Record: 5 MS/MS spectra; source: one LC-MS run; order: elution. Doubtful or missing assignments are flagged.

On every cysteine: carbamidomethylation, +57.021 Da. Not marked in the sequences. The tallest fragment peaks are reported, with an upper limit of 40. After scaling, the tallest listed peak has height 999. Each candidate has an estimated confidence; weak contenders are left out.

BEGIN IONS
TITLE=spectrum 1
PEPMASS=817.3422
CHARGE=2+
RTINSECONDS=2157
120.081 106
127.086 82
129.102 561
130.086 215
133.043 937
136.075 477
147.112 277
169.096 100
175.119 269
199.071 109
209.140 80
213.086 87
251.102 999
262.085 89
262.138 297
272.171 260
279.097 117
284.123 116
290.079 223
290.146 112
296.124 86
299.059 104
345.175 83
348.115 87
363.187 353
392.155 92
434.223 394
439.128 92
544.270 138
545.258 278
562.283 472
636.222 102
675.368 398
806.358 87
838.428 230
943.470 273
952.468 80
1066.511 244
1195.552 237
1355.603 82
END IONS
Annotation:
y1-H2O 129.102
y1-NH3 130.086
imm(C(cam)) 133.043
imm(Y) 136.075
y1 147.112
a2 251.102
int CE-CO 262.085
y2 262.138
b2 279.097
int CE 290.079
y3-H2O 345.175
y3 363.187
int NNY 392.155
y4 434.223
b3 439.128
y5-H2O 544.270
y5-NH3 545.258
y5 562.283
y6 675.368
y7 838.428
y8 952.468
y9 1066.511
y10 1195.552
Rank 1: DYCENNYIQATDK
Match confidence: confident

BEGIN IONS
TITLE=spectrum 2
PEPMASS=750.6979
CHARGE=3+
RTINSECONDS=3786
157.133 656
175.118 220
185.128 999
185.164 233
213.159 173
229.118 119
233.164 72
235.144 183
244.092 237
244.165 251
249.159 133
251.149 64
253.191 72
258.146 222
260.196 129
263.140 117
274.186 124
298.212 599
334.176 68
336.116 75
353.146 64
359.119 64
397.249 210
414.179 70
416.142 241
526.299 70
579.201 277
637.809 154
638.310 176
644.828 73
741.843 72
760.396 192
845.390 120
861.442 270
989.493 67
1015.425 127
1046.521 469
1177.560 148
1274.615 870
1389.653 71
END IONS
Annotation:
a2 157.133
b2 185.128
int IV-CO 185.164
int IV 213.159
int VY-CO 235.144
int DQ 244.092
int HL 251.149
y2 260.196
int VY 263.140
b3 298.212
int YGD 336.116
int DQD 359.119
y3 397.249
int FEH 414.179
int GDQD 416.142
y4 526.299
y11²⁺ 637.809
y11²⁺ isotope 638.310
y6 760.396
y15²⁺ 845.390
y7 861.442
y8 989.493
y9 1046.521
y10 1177.560
y11 1274.615
y12 1389.653
Rank 1: ALIVYGDQDPMGQTSFEHLK selected as M+1
Match confidence: fairly confident

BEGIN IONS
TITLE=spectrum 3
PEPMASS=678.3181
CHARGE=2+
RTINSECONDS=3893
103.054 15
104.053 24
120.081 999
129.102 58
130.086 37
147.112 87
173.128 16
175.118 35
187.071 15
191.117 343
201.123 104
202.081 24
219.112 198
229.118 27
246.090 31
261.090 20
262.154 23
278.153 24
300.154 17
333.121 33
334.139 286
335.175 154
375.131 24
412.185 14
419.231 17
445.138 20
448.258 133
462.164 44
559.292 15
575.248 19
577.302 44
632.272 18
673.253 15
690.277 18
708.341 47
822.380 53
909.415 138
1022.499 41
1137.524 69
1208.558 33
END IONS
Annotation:
imm(M) 104.053
imm(F) 120.081
y1-H2O 129.102
y1-NH3 130.086
y1 147.112
int LS-CO 173.128
int AD 187.071
a2 191.117
int LS 201.123
int SN 202.081
b2 219.112
int DL 229.118
int NM 246.090
int ME 261.090
y2 278.153
int ADL 300.154
int SNM 333.121
b3 334.139
y3 335.175
int NME 375.131
y4 448.258
int SNME 462.164
y5-H2O 559.292
y5 577.302
y6 708.341
y7 822.380
y8 909.415
y9 1022.499
y10 1137.524
y11 1208.558
Rank 1: FADLSNMEIGMK
Match confidence: confident

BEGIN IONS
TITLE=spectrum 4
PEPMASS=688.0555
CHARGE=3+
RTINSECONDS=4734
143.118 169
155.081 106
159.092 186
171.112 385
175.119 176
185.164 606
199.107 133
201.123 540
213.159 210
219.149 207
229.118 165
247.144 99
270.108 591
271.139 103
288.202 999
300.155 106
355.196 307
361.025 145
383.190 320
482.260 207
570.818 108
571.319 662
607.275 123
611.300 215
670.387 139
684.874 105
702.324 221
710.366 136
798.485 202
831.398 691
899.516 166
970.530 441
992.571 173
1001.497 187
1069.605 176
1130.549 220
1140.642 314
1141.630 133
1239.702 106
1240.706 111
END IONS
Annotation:
int VA-CO 143.118
int PG 155.081
int VA 171.112
y1 175.119
a2 185.164
int DI-CO 201.123
b2 213.159
int DI 229.118
int PGD 270.108
y2 288.202
int EVA 300.155
int PGDI 383.190
b5 482.260
y11²⁺ 570.818
y5 571.319
int PGDIVE 611.300
y6 670.387
y13²⁺ 684.874
y7 798.485
y9 970.530
y10 1069.605
y11 1140.642
y12 1239.702
y12 isotope 1240.706
Rank 1: IVPGDIVEVAVGDKVPADLR
Match confidence: leaning
Alternatives: IVPGDIVEVAVGDKVPADIR [doubtful]
The I/L forms fit the peaks equally well.

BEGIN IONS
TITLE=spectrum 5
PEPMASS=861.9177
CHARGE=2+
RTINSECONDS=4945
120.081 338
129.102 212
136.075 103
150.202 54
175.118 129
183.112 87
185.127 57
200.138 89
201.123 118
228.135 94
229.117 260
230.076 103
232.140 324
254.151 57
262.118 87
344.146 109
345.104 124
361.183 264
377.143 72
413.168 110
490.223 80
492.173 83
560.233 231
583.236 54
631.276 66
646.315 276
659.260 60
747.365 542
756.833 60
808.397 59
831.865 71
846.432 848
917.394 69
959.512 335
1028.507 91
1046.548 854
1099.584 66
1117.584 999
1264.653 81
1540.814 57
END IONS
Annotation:
imm(F) 120.081
y1 175.118
a2 201.123
b2 229.117
int DN 230.076
y2 232.140
int NF 262.118
b3 344.146
int DDN 345.104
y3 361.183
int DNF 377.143
y4 490.223
int DDNF 492.173
y6 646.315
b6-NH3 659.260
y7 747.365
y8 846.432
y9 959.512
y10 1046.548
y11-H2O 1099.584
y11 1117.584
y12 1264.653
Rank 1: LDDNFASIVTGVEEGR selected as M+1
Match confidence: fairly confident

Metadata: Sample species: Homo sapiens. Fragmentation used: HCD.